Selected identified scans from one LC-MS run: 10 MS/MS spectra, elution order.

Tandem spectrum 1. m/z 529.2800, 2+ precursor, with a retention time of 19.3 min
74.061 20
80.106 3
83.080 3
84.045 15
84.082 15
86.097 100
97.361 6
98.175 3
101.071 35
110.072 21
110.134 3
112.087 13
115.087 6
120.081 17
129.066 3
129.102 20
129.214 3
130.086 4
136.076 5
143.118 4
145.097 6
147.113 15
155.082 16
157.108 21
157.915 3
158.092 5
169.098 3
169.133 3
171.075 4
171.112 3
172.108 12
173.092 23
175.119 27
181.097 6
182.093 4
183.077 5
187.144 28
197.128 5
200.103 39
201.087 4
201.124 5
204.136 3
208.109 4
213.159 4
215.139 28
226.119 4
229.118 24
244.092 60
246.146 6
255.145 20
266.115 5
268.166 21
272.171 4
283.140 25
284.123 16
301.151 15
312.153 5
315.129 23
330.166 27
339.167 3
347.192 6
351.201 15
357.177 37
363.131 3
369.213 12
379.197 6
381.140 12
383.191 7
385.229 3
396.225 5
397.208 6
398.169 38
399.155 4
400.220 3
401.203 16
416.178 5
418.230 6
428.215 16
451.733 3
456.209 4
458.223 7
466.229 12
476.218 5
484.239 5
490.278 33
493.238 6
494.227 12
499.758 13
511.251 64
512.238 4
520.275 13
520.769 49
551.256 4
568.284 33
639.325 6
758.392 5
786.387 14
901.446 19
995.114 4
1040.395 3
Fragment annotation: immonium R-NH3 112.087, immonium F 120.081, y(1)-H2O 157.108, y(1)-NH3 158.092, y(1) 175.119, internal-AGA 200.103, internal-PAG 226.119, internal-GAD 244.092, y(2)-NH3 255.145, y(2) 272.171, internal-AGAD 315.129, y(6)-NH3^2 330.166, y(4) 490.278, p-H2O^2 520.275, p-NH3^2 520.769, b(6)-NH3 551.256, b(6) 568.284, b(7) 639.325, a(8) 758.392, b(8) 786.387, y(9) 901.446
Rank 1: RPAGADAFPR
Estimated probability: 99%

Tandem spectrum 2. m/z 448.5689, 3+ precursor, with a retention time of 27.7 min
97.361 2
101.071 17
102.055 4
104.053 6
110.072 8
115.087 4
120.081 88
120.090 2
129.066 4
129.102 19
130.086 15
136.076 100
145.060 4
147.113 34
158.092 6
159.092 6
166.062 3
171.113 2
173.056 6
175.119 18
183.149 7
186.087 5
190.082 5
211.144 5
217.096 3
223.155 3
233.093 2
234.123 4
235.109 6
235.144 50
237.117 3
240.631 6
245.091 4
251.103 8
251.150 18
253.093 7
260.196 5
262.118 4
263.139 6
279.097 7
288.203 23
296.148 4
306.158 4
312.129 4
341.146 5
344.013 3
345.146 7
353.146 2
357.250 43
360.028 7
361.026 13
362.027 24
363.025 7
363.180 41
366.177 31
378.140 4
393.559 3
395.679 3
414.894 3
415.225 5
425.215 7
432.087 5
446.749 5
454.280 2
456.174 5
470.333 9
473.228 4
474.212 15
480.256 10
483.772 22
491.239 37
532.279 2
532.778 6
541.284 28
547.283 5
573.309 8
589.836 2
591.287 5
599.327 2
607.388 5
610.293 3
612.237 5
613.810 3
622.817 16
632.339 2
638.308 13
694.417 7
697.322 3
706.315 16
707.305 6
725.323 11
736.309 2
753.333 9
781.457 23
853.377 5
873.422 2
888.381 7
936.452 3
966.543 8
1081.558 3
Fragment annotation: immonium Q 101.071, immonium H 110.072, y(1)-H2O 129.102, y(1)-NH3 130.086, immonium Y 136.076, y(1) 147.113, a(2) 235.144, y(2) 260.196, b(2) 263.139, internal-SSH 312.129, y(3) 357.250, internal-SSHL 425.215, y(8)-NH3^2 446.749, y(4) 470.333, y(9)^2 483.772, y(10)-H2O^2 532.279, y(10)^2 541.284, y(5) 607.388, y(11)-H2O^2 613.810, y(11)^2 622.817, y(7) 781.457, y(9) 966.543, y(10) 1081.558
Rank 1: VYDGQSSHLPIK
Estimated probability: 99%
Probable co-eluting peptide: IHDPQDFQGMR (3+, m/z 448.54): y(1) 175.119, b(2) 251.150, y(2) 306.158, y(3) 363.180, b(3) 366.177, y(4) 491.239, b(5) 591.287, y(5) 638.308, b(6) 706.315, y(6) 753.333

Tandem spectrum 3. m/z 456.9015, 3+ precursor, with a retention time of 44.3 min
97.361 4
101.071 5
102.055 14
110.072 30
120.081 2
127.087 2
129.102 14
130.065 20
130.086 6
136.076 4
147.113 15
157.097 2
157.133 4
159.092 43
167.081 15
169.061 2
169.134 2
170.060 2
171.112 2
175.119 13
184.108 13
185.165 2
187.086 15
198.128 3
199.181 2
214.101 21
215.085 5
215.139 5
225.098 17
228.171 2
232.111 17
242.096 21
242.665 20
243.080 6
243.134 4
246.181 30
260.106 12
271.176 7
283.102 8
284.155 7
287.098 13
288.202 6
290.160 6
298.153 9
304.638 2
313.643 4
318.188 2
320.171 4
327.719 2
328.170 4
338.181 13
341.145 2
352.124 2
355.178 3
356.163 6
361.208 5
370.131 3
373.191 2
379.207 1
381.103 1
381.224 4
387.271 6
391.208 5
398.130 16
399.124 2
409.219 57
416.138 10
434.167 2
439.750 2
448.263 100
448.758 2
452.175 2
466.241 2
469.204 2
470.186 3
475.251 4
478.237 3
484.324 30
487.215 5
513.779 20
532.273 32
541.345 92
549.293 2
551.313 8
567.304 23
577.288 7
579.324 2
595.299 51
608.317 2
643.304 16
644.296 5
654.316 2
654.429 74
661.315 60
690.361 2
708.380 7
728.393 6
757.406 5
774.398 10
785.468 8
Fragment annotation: immonium E 102.055, immonium H 110.072, y(1)-H2O 129.102, y(1)-NH3 130.086, y(1) 147.113, immonium W 159.092, b(2) 225.098, y(2)-H2O 228.171, y(2) 246.181, internal-GND 287.098, b(5)^2 298.153, b(3)-H2O 320.171, b(3) 338.181, y(3) 361.208, a(4) 381.224, b(4)-H2O 391.208, b(4) 409.219, internal-EGND 416.138, y(4) 475.251, y(5) 532.273, a(5) 567.304, b(5)-H2O 577.288, b(5) 595.299, y(6)-H2O 643.304, y(6) 661.315, b(6) 708.380, y(7) 774.398
Rank 1: HSLAWIEGNDVK
Estimated probability: 99%
Probable co-eluting peptide: QMIGPVLR (2+, m/z 457.27): y(1) 175.119, b(2) 260.106, y(2) 288.202, b(3) 373.191, y(3) 387.271, y(4) 484.324, y(5) 541.345, y(6) 654.429, y(7) 785.468

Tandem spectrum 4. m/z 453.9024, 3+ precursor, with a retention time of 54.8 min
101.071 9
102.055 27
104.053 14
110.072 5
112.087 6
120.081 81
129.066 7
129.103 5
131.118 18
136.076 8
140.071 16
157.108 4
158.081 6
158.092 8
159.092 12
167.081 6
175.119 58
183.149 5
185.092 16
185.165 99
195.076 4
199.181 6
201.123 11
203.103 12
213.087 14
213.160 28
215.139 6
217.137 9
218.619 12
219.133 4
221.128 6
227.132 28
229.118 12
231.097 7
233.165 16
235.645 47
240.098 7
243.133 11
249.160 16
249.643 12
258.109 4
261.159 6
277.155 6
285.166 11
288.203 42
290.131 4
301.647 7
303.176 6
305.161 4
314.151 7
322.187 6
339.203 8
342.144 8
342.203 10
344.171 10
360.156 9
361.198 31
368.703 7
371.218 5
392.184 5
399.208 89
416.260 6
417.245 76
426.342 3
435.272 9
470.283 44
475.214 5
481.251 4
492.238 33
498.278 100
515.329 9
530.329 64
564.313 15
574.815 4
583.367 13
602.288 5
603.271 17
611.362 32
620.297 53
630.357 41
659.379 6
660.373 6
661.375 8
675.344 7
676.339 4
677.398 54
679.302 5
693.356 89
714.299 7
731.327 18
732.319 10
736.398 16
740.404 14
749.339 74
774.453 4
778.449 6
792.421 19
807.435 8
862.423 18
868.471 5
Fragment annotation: immonium Q 101.071, immonium E 102.055, immonium M 104.053, immonium R-NH3 112.087, y(1)-H2O 157.108, y(1)-NH3 158.092, immonium W 159.092, y(1) 175.119, b(4)^2 249.643, b(2) 285.166, y(2)-NH3 344.171, y(2) 361.198, a(3) 371.218, b(3) 399.208, a(4) 470.283, y(3)-NH3 475.214, y(7)^2 481.251, y(3) 492.238, b(4) 498.278, a(5) 583.367, y(4)-H2O 602.288, y(4)-NH3 603.271, b(5) 611.362, y(4) 620.297, y(5)-H2O 731.327, y(5)-NH3 732.319, b(6) 740.404, y(5) 749.339, y(6) 862.423, b(7) 868.471
Rank 1: RQNVLEQMWR
Estimated probability: 99%
Probable co-eluting peptide: LVEELFR (2+, m/z 453.26): b(2) 213.160, y(2) 322.187, b(3) 342.203, y(3) 435.272, y(4) 564.313, y(5) 693.356, y(6) 792.421

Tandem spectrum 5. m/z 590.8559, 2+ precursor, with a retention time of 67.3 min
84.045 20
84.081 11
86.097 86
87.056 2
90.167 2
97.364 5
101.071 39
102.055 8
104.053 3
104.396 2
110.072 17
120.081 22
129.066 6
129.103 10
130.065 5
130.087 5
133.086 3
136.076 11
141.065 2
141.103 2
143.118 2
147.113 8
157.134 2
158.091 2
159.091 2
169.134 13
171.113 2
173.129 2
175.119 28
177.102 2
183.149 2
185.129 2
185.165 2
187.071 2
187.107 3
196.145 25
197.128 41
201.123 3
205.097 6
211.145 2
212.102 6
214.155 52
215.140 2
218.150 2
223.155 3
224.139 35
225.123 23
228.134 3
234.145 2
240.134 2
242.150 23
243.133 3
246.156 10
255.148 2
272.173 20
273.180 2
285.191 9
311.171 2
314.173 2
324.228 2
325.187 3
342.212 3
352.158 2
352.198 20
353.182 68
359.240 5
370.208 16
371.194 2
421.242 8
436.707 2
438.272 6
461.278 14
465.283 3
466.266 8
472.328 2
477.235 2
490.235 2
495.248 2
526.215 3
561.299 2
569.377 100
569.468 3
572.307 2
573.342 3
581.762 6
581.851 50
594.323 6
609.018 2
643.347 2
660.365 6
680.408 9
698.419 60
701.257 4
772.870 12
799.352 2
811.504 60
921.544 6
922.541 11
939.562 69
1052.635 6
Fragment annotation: immonium E-H2O 84.045, immonium L/I 86.097, a(1) 101.071, immonium E 102.055, internal-LA-CO 157.134, y(1)-NH3 158.091, y(1) 175.119, internal-PL-CO 183.149, internal-LA 185.129, internal-PL 211.145, a(2) 214.155, internal-IE-CO 215.140, b(2)-H2O 224.139, b(2)-NH3 225.123, b(2) 242.150, internal-IE 243.133, y(2) 246.156, y(5)^2 285.191, internal-PLL 324.228, a(3) 342.212, b(3)-H2O 352.198, b(3)-NH3 353.182, y(3) 359.240, b(3) 370.208, internal-QIE 371.194, y(8)-H2O^2 461.278, b(4)-H2O 465.283, b(4)-NH3 466.266, y(4) 472.328, y(5) 569.377, p-H2O^2 581.851, b(5)-H2O 594.323, y(6)-H2O 680.408, y(6) 698.419, y(7) 811.504, y(8)-H2O 921.544, y(8)-NH3 922.541, y(8) 939.562
Rank 1: QLQIEPLLAR
Estimated probability: 99%

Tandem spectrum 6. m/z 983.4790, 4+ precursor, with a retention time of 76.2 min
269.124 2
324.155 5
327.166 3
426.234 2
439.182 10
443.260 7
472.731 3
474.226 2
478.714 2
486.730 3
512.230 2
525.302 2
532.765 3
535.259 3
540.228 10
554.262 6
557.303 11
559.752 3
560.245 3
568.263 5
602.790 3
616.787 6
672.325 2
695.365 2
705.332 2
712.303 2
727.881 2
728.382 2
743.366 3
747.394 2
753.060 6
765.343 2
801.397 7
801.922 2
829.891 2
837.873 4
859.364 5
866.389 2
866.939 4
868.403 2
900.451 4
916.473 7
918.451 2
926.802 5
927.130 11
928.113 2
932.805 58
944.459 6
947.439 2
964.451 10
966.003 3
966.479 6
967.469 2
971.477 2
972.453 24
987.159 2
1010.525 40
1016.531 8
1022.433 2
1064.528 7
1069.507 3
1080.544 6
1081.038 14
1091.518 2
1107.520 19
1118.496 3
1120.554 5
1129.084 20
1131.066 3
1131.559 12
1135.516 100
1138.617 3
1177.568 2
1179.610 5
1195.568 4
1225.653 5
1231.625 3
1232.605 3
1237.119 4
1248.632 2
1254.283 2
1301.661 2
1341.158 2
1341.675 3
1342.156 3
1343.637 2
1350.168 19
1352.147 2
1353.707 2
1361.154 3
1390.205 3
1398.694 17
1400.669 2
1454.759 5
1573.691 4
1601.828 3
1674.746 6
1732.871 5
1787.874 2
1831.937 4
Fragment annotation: b(3) 269.124, internal-PPE 324.155, internal-TPQ 327.166, y(4)-NH3 426.234, internal-PPED 439.182, y(4) 443.260, b(9)^2 486.730, internal-PQTVV 525.302, internal-PPEDT 540.228, y(5) 557.303, b(10)-NH3^2 559.752, b(10)^2 568.263, b(11)^2 616.787, y(6) 672.325, b(7) 712.303, y(14)^2 727.881, y(14)^2 13C 728.382, y(7) 743.366, y(21)^3 753.060, b(15)^2 837.873, b(8) 859.364, y(16)^2 866.939, y(25)^3 900.451, y(17)^2 916.473, y(26)^3 932.805, a(9) 944.459, y(18)^2 966.003, b(9) 972.453, y(27)^3 987.159, y(10) 1010.525, y(19)^2 1016.531, b(20)-NH3^2 1091.518, a(10) 1107.520, b(10)-NH3 1118.496, y(21)^2 1129.084, b(10) 1135.516, y(11) 1138.617, y(22)^2 1179.610, y(12) 1225.653, y(23)^2 1237.119, y(25)-H2O^2 1341.158, y(25)^2 1350.168, y(13) 1353.707, y(26)^2 1398.694, y(14) 1454.759, b(14) 1573.691, y(15) 1601.828, b(15) 1674.746, y(16) 1732.871, y(17) 1831.937
Rank 1: GNPGDRDFIYPPEDTPQTVVMFTQSKPGLADNPQAK
Estimated probability: 99%

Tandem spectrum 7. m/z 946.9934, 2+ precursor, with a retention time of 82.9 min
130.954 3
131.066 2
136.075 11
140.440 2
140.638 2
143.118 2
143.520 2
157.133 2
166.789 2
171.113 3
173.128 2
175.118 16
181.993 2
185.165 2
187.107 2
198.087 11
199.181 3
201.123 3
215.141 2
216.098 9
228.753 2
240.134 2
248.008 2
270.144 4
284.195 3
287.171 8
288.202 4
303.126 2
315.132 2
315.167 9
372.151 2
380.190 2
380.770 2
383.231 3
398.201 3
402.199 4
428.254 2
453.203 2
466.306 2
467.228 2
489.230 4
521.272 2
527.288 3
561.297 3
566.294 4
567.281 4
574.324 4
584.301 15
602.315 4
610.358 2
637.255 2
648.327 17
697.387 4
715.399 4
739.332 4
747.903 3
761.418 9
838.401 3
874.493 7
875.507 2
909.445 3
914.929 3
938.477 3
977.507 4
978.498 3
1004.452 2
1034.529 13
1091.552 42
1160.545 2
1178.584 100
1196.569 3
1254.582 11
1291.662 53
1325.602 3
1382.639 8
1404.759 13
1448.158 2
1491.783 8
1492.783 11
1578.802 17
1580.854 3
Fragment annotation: internal-AV-CO 143.118, internal-AV 171.113, internal-SL-CO 173.128, y(1) 175.118, internal-VS 187.107, b(3)-H2O 198.087, internal-SL 201.123, b(3) 216.098, a(4) 287.171, y(2) 288.202, b(4) 315.167, b(5) 402.199, b(6) 489.230, y(5) 561.297, a(7) 574.324, b(7)-H2O 584.301, b(7) 602.315, y(6) 648.327, b(8)-H2O 697.387, b(8) 715.399, y(7) 761.418, y(8) 874.493, p-NH3^2 938.477, y(9) 977.507, y(10) 1034.529, y(11) 1091.552, y(12) 1178.584, y(13) 1291.662, y(14) 1404.759, y(15) 1491.783, y(15) 13C 1492.783, y(16) 1578.802
Rank 1: GSAVSSLISGGCIISGSEIR
Estimated probability: 90%
Probable co-eluting peptide: LLGDLGAGMDIVSGGEYAR (2+, m/z 947.47): b(3) 284.195, y(7) 739.332, y(8) 838.401, y(12) 1254.582, y(14) 1382.639

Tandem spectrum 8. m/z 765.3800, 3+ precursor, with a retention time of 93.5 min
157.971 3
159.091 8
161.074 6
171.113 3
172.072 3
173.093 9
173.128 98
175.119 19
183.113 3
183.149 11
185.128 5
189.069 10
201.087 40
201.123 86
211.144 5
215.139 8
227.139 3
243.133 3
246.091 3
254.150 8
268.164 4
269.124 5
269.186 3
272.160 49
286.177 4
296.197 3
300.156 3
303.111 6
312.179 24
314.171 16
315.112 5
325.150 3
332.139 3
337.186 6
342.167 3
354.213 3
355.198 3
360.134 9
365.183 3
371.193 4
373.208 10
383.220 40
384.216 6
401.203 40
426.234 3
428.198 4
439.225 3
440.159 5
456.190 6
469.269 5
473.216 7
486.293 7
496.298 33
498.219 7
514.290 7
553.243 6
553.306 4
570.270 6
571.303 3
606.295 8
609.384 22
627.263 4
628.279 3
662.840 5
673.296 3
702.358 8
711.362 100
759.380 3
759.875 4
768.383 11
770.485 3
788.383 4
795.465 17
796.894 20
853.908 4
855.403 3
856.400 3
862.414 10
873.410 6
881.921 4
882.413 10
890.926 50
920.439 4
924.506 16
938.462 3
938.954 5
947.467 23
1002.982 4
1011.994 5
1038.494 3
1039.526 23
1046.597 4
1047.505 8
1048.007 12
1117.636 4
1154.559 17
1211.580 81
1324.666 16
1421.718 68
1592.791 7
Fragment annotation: immonium W 159.091, internal-GM-CO 161.074, internal-LG 171.113, internal-GN 172.072, internal-AE-CO 173.093, a(2) 173.128, y(1) 175.119, b(2)-H2O 183.113, internal-PL-CO 183.149, internal-LA 185.128, internal-GM 189.069, internal-AE 201.087, b(2) 201.123, internal-PL 211.144, internal-EL-CO 215.139, internal-EL 243.133, internal-GMG 246.091, b(3)-H2O 254.150, internal-PLG 268.164, internal-GNP 269.124, b(3) 272.160, internal-ELG 300.156, internal-MGN 303.111, y(2) 312.179, internal-LAE 314.171, internal-GMGN 360.134, internal-AELG 371.193, a(4) 373.208, y(3) 383.220, b(4) 401.203, a(5) 486.293, y(4) 496.298, internal-PLGDD 498.219, b(5) 514.290, b(6) 571.303, y(10)^2 606.295, y(5) 609.384, internal-PLGDDE 627.263, y(11)^2 662.840, b(7) 702.358, y(12)^2 711.362, b(8) 759.380, y(13)-NH3^2 759.875, y(13)^2 768.383, y(14)-NH3^2 788.383, y(6) 795.465, y(14)^2 796.894, y(15)-NH3^2 853.908, b(9)-H2O 855.403, y(15)^2 862.414, b(9) 873.410, y(16)-H2O^2 881.921, y(16)-NH3^2 882.413, y(16)^2 890.926, y(7) 924.506, y(17)-H2O^2 938.462, y(17)-NH3^2 938.954, y(17)^2 947.467, y(18)-H2O^2 1002.982, y(18)^2 1011.994, y(19)-H2O^2 1038.494, y(8) 1039.526, y(19)^2 1047.505, y(19)^2 13C 1048.007, y(9) 1154.559, y(10) 1211.580, y(11) 1324.666, y(12) 1421.718, y(14) 1592.791
Rank 1: SLAELGMGNPLGDDEWLLAHR
Estimated probability: 99%

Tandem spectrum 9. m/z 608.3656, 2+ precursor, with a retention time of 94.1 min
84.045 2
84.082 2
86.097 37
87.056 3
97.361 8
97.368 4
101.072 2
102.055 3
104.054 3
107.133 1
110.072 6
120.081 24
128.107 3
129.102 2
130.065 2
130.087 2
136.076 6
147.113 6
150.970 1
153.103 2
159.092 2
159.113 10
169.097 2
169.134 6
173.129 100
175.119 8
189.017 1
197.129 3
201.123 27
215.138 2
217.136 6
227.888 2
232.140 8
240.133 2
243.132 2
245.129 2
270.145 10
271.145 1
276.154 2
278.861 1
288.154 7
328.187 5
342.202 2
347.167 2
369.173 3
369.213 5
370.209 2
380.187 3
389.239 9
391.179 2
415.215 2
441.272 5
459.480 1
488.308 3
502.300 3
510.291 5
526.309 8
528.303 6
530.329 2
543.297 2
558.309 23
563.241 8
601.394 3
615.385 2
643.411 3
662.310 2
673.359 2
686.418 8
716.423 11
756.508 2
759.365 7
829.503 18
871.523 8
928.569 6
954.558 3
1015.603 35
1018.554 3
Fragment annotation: immonium E-H2O 84.045, immonium K-NH3 84.082, immonium L/I 86.097, immonium E 102.055, y(1)-H2O 129.102, y(1)-NH3 130.087, y(1) 147.113, a(2) 173.129, b(2) 201.123, internal-LE-CO 215.138, internal-LE 243.132, b(3)-H2O 270.145, y(2) 276.154, b(3) 288.154, internal-VID 328.187, internal-IDL 342.202, b(4)-H2O 369.213, y(3) 389.239, internal-VIDL 441.272, y(4) 488.308, y(5) 601.394, y(6) 716.423, y(7) 829.503, y(8) 928.569, y(9) 1015.603
Rank 1: SISVIDLVLEK
Estimated probability: 99%

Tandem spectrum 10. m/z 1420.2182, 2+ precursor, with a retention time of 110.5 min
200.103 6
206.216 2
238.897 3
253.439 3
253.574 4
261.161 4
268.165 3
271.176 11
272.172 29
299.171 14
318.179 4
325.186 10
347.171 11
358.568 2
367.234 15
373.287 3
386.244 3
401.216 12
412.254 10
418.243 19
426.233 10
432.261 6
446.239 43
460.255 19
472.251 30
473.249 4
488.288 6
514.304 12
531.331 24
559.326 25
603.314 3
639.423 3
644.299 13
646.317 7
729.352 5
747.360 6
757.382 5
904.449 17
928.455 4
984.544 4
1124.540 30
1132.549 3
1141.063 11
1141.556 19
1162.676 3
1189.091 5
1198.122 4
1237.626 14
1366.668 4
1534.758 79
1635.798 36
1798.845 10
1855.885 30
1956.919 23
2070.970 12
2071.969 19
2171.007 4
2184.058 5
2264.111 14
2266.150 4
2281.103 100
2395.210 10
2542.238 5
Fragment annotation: b(3) 200.103, internal-FL 261.161, a(4) 271.176, y(2) 272.172, b(4) 299.171, internal-AVF 318.179, internal-PLN 325.186, y(3) 401.216, a(5) 418.243, internal-PLNT 426.233, b(5) 446.239, y(4) 472.251, a(6) 531.331, b(6) 559.326, y(6) 644.299, internal-PLNTGY 646.317, y(7) 757.382, y(8) 904.449, y(17)^2 928.455, b(10) 984.544, y(10) 1124.540, y(21)-NH3^2 1132.549, y(21)^2 1141.063, y(21)^2 13C 1141.556, y(22)-NH3^2 1189.091, y(11) 1237.626, y(12) 1366.668, y(14) 1534.758, y(15) 1635.798, y(16) 1798.845, y(17) 1855.885, y(18) 1956.919, y(19) 2070.970, y(19) 13C 2071.969, y(20) 2184.058, y(21)-NH3 2264.111, y(21) 2281.103
Rank 1: AGAVFLPLNTGYTPAEIGYFLGDAEPR
Estimated probability: 99%

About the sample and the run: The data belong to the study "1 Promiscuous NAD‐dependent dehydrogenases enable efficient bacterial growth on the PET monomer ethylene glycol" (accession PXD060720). This sample is of Paracoccus denitrificans SD1 origin. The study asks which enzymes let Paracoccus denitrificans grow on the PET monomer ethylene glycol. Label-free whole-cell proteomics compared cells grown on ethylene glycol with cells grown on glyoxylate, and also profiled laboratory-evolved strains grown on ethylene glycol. Experimental condition: material: cells. Proteolytic enzyme: trypsin. Instrument = Orbitrap Exploris 480; fragmentation = HCD.